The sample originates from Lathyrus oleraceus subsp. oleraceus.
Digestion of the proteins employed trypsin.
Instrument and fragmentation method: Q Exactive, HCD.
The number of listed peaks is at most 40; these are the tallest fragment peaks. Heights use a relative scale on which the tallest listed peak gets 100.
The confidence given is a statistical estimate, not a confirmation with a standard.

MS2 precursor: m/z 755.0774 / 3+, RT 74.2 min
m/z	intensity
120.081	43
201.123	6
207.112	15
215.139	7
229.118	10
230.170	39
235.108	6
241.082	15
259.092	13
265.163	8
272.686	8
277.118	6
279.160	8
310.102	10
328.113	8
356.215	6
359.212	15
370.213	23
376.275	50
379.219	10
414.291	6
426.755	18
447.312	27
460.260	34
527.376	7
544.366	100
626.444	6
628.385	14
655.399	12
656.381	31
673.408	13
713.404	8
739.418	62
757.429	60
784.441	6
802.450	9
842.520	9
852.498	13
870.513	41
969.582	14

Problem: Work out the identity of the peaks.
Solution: {"y1+ +K(tmt)": 376.28, "y2+ +A": 447.31, "y3+ +P": 544.37, "y3++": 272.69, "y4+ +E": 673.41, "y5+ +E": 802.45, "b1+ +(tmt)-E": 359.21, "b2+ +T": 460.26, "b4+ +PV": 656.38, "b5+ +T": 757.43, "b6+ +L": 870.51, "b7+ +V": 969.58, "y4-H2O+": 655.40, "y5-H2O+": 784.44, "b5-H2O+": 739.42, "b6-H2O+": 852.50, "a4+": 628.39, "a6+": 842.52, "int(VT)": 201.12, "int(SF-CO)": 207.11, "int(TL)": 215.14, "int(VE)": 229.12, "int(SF)": 235.11, "int(EE-H2O)": 241.08, "int(EE)": 259.09, "int(FE)": 277.12, "immonium F": 120.08, "tag ion": 230.17}

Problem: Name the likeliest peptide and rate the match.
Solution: {"(tmt)-ETPVTLVEESFEEPAK(tmt)": "very strong, 99%"}

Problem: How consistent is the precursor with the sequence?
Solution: The error is +2.9 ppm, given a calculated m/z of 755.0752.

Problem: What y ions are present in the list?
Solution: y1, y2, y3, y4 and y5.

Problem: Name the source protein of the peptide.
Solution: G3BP-like protein (KIW84_031958, A0A9D5AY48, Pisum sativum), residues 229 to 244.